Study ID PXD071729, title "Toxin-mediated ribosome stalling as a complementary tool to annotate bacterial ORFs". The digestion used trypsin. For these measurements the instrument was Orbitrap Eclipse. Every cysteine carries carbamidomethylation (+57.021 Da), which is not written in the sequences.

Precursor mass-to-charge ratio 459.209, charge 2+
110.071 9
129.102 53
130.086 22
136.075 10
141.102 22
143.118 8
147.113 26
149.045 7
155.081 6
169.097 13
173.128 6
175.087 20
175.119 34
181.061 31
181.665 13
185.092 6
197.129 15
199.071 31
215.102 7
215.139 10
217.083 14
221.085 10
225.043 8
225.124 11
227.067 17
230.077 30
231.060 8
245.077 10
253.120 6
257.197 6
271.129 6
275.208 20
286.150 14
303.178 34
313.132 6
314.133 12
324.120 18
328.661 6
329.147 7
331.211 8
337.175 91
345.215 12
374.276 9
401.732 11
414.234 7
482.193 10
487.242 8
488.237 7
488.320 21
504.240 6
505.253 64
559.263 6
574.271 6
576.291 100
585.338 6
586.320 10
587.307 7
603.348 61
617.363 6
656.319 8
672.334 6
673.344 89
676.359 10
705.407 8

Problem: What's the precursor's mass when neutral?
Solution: Taking the proton mass 1.00728 off the m/z and then multiplying by 2 gives 916.403 Da.

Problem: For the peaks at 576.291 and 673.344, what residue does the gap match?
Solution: Gap 97.053: proline (P), residue mass 97.053.

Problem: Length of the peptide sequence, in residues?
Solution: It contains 7 residues.

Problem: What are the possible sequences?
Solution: EDPAW(ox)QR (prob. 90%)

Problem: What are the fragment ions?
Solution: {"y_4": 576.291, "y_5^2": 337.175, "y_5": 673.344, "y_3": 505.253, "y_1": 175.119, "y_2": 303.178, "PA-CO internal": 141.102, "b_3-H2O": 324.120, "b_2-H2O": 227.067, "a_2": 217.083, "y_2-NH3": 286.150, "PA internal": 169.097, "a_3": 314.133, "b_2": 245.077, "y_3-H2O": 487.242, "y_5-NH3": 656.319, "y_5-NH3^2": 328.661, "y_4-NH3": 559.263}

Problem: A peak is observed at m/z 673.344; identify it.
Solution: What appears at m/z 673.344 is y_5, namely the last 5 residues (PAWQR), charge 1+.